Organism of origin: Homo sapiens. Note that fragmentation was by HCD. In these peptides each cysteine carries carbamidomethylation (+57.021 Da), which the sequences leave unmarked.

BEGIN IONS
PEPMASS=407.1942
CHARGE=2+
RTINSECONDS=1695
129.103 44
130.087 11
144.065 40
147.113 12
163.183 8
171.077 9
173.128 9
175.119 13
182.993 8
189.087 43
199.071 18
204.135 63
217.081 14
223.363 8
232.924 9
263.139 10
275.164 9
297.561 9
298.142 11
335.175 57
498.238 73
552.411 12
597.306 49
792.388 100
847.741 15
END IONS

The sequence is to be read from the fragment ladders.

The precursor is at m/z 407.1942, its charge is 2+, and its neutral mass is 812.374 Da.

Here is the y series, read from the C-terminus and starting from water plus a proton (19.018):
y1 147.113: +128.095 = K
y2 204.135: +57.022 = G
y3 335.175: +131.040 = M
y4 498.238: +163.063 = Y
y5 597.306: +99.068 = V
Delta (MH+ - last y): 216.08 = tentatively D + T, or E + S, order unknown

Reading, N- to C-terminus: <gap 216.08>VYMGK (unresolved stretches are given as masses).

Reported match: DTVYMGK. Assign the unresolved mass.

- DT: calculated 216.075, observed 216.08
Calculated mass 812.374 Da; observed 812.374 Da.

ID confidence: 0.99
Peak labels: 147.113 y1; 204.135 y2; 335.175 y3; 498.238 y4; 597.306 y5; 217.081 b2; 129.103 y1-H2O; 130.087 y1-NH3; 199.071 b2-H2O; 298.142 b3-H2O; 189.087 a2; 263.139 VY internal